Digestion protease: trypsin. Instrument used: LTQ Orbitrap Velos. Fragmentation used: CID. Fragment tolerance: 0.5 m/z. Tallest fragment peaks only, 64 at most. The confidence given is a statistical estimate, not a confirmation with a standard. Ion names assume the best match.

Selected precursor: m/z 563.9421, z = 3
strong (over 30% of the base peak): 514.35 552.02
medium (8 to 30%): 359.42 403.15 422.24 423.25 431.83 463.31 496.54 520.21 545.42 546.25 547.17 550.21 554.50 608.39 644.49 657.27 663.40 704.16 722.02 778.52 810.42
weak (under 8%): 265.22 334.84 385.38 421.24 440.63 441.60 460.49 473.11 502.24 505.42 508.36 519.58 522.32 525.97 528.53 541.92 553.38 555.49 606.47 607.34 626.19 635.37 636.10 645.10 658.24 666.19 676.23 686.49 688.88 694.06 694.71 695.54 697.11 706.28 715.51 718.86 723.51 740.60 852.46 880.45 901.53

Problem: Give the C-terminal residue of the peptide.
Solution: It is arginine (R).

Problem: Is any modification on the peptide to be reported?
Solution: Negative.

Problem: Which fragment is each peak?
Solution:
- 359.42: y3+ +PSR
- 676.23: y6+ +EST
- 880.45: y8+ +GF
- 514.35: y9++ +F
- 644.49: y11++ +FL
- 403.15: b4+
- 550.21: b5+ +F
- 663.40: b6+ +L
- 810.42: b7+ +F
- 431.83: y8-H2O++
- 657.27: b12-H2O++

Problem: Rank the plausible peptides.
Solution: SSEVFLFGFESTPSR
Estimated probability: 99%

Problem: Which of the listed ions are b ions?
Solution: b4, b5, b6 and b7.

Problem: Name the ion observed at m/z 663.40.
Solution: The peak at m/z 663.40 is the ion b6+, which here means the first 6 residues (SSEVFL), charge 1+.